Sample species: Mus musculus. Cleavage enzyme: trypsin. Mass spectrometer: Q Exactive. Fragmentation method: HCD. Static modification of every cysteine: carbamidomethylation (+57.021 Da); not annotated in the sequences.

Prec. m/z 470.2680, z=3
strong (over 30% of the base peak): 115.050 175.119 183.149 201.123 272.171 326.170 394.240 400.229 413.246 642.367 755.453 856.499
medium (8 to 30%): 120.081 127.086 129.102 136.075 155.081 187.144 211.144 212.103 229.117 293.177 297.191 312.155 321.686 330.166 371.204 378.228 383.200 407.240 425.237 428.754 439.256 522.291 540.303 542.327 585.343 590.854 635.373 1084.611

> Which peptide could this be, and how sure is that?
GGPIDLTLK[+114.0429]QPR
Assignment confidence: 99%
Other candidates: none

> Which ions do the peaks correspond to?
115.050 [b2], 127.086 [internal GP-CO], 155.081 [internal GP], 175.119 [y1], 183.149 [internal PI-CO], 201.123 [internal ID-CO], 211.144 [internal PI], 212.103 [b3], 229.117 [internal ID], 272.171 [y2], 312.155 [internal DLT-H2O], 321.686 [y4++], 326.170 [internal PID], 330.166 [internal DLT], 371.204 [internal K[+114.0429]Q], 378.228 [y5++], 383.200 [y3-NH3], 400.229 [y3], 428.754 [y6++], 439.256 [internal PIDL], 540.303 [internal PIDLT], 642.367 [y4], 755.453 [y5], 856.499 [y6], 1084.611 [y8]

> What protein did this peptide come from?
Inhibitor of nuclear factor kappa-B kinase subunit alpha (Chuk, Q60680), residues 288 to 299.

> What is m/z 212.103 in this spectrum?
Identity of m/z 212.103: b3 - the first 3 residues (GGP), charge 1+.